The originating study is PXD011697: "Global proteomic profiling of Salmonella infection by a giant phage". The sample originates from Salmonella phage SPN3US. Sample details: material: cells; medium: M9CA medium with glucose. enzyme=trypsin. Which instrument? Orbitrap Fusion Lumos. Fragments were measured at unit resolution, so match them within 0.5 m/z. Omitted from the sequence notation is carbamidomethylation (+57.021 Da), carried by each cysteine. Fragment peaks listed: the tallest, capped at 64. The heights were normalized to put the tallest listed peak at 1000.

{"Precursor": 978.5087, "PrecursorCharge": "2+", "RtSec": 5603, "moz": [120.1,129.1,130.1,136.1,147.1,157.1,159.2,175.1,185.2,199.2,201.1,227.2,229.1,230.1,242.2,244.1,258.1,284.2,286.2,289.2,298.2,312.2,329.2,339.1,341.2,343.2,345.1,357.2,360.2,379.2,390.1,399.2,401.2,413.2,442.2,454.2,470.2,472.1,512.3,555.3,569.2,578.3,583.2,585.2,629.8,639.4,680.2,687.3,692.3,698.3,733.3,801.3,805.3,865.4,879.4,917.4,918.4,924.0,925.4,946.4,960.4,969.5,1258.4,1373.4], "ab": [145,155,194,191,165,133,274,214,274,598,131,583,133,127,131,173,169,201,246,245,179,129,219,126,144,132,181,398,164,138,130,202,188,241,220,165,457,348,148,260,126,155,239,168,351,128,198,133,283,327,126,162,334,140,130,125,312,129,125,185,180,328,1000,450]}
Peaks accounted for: 129.1 y1-18 | 147.1 y1 | 199.2 a2 | 227.2 b2 | 289.2 y3 | 298.2 b3 | 360.2 y4 | 413.2 b4 | 442.2 a5 | 470.2 b5 | 555.3 a6 | 578.3 y6 | 583.2 b6 | 629.8 y12^2 | 680.2 b7-18 | 687.3 y13^2 | 692.3 y7 | 698.3 b7 | 805.3 y8 | 865.4 y17^2 | 918.4 y9 | 969.5 precursor-18^2 | 1258.4 y12 | 1373.4 y13
First choice: LIADGIDPNELLNSMAAAK (very high)
Mods: none; Precursor mass error: -0.3 ppm; Matched intensity: 52%; Cleavages seen: 13 of 18; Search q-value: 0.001; Specificity: one end was not made by the enzyme; Residues whose order the peaks leave open: P8-E10, S14-M15